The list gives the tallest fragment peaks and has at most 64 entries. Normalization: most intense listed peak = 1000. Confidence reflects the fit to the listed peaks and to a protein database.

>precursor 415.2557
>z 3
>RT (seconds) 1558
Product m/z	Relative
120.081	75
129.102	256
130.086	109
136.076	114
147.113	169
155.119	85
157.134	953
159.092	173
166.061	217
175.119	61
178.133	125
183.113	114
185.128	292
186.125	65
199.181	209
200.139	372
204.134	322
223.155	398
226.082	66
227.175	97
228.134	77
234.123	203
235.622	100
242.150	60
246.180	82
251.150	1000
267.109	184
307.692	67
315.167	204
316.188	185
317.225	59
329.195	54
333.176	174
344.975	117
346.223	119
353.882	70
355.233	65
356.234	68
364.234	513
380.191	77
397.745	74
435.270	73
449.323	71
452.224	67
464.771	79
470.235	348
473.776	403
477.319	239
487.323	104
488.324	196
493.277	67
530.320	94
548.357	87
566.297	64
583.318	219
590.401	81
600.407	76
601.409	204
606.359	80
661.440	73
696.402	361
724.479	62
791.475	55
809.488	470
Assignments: y1 +K = 147.113, y2 +G = 204.134, y3 +E = 333.176, y4 +H = 470.235, y4++ = 235.622, y5 +L = 583.318, y6 +L = 696.402, y7 +L = 809.488, y8++ +H = 473.776, y8+++ = 316.188, y9++ +L = 530.320, y9+++ = 353.882, b2 +AL = 185.128, b4 +LH = 435.270, b5 +L = 548.357, b6 +L = 661.440, y1-H2O = 129.102, y1-NH3 = 130.086, y2-H2O = 186.125, y3-H2O = 315.167, y4-H2O = 452.224, y5-NH3 = 566.297, y7-H2O = 791.475, y8-H2O++ = 464.771, a2 = 157.134, internal LL-CO = 199.181, internal LH-CO = 223.155, internal LL = 227.175, internal LH = 251.150, internal HE = 267.109, internal LLH = 364.234, internal LHE = 380.191, internal LLHL = 477.319, internal LLHE = 493.277
Top hit: ALLHLLLHEGK, probability 0.99
Modified residues: none | Formula: C58H98N16O14 | Calculated monoisotopic mass: 1242.7448 Da | Precursor mass error: +0.3 ppm | Explained intensity: 71% | Neutral mass: 1242.745 Da | Residues the ladder does not order: A1-L2

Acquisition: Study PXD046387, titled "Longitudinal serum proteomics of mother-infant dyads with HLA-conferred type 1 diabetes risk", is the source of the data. The sample originates from Homo sapiens. Sample details: material: cord blood serum; clinical group: HLA-conferred type 1 diabetes risk; time: birth. The proteins underwent trypsin digestion. Fragmentation was carried out by HCD, with Q Exactive HF as the instrument.